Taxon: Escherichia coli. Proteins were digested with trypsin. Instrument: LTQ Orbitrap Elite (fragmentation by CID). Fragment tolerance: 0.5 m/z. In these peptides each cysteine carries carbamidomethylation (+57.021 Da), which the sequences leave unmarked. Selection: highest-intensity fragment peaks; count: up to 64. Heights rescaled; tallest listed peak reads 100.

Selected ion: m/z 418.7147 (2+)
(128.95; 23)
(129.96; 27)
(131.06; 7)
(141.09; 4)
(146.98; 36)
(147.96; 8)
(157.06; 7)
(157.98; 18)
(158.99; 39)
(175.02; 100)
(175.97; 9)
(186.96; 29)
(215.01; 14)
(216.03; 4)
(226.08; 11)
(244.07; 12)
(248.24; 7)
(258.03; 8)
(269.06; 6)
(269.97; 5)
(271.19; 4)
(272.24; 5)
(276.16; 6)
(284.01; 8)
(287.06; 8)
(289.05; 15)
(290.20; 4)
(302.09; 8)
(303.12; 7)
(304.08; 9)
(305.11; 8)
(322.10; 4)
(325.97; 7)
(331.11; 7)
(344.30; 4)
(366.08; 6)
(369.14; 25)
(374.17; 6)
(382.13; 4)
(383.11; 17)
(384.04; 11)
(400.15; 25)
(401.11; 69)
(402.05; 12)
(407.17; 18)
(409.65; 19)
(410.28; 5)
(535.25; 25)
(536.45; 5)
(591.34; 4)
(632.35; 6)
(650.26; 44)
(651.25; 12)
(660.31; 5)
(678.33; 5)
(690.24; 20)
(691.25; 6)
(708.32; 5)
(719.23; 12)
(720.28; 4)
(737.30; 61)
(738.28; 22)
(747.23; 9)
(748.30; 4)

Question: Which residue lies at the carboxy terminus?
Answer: K = lysine.

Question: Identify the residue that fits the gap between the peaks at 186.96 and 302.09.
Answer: A residue mass of 115.03, that of aspartate (D), matches the observed gap of 115.13.

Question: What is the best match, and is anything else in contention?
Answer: {"VSDKMEK": 0.99}

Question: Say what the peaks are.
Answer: 146.98 is y_1 | 276.16 is y_2 | 407.17 is y_3 | 535.25 is y_4 | 650.26 is y_5 | 737.30 is y_6 | 369.14 is y_6^2+ | 186.96 is b_2 | 302.09 is b_3 | 690.24 is b_6 | 128.95 is y_1-H2O | 632.35 is y_5-H2O | 284.01 is b_3-H2O | 158.99 is a_2 | 409.65 is prec-H2O^2+ | 536.45 is y_4 isotope | 651.25 is y_5 isotope | 691.25 is b_6 isotope | 738.28 is y_6 isotope

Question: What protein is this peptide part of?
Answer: Small ribosomal subunit protein uS17 (rpsQ, P0AG65), residues 13 to 19.

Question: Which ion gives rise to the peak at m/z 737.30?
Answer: m/z 737.30, ion y_6, the last 6 residues (SDKMEK), charge 1+.

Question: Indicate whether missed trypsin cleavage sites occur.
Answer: The missed-cleavage count is 1, with no cut after K4.